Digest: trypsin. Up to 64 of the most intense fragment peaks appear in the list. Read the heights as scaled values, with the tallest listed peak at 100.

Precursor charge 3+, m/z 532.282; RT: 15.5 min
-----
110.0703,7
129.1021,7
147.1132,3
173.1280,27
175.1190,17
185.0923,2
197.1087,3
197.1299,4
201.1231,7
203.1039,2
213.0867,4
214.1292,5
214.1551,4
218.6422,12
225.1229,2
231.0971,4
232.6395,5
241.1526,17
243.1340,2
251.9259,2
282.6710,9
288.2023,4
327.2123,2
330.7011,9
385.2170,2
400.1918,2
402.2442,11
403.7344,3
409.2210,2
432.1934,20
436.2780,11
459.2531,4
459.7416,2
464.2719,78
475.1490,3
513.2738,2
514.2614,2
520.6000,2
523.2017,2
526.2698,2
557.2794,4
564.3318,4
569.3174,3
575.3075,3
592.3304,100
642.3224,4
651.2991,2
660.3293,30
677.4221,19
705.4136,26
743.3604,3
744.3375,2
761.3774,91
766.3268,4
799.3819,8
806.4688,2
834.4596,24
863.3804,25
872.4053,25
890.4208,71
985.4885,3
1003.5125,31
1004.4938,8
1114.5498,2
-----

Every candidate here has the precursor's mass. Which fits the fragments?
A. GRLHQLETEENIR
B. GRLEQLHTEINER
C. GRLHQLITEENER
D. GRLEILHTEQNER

The answer is A. Matched b and y ion counts: 14 for A, 6 for B, 9 for C and 3 for D.

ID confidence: confident, 99%
Fragment matches: 110.07: imm(H); 175.12: y1; 203.10: int. ET-CO; 213.09: int. ET-H2O; 214.13: b2; 225.12: int. LE-H2O; 231.10: int. ET; 232.64: b4++; 243.13: int. LE; 288.20: y2; 327.21: b3; 385.22: y3-NH3; 402.24: y3; 409.22: b7-NH3++; 436.28: a4; 459.25: b8-H2O++; 459.74: b8-NH3++; 464.27: b4; 513.27: y4-H2O; 514.26: y4-NH3; 557.28: y9-H2O++; 564.33: a5; 575.31: b5-NH3; 592.33: b5; 642.32: y5-H2O; 660.33: y5; 677.42: a6; 705.41: b6; 743.36: y6-H2O; 761.38: y6; 834.46: b7; 872.41: y7-H2O; 890.42: y7; 985.49: y8-H2O; 1003.51: y8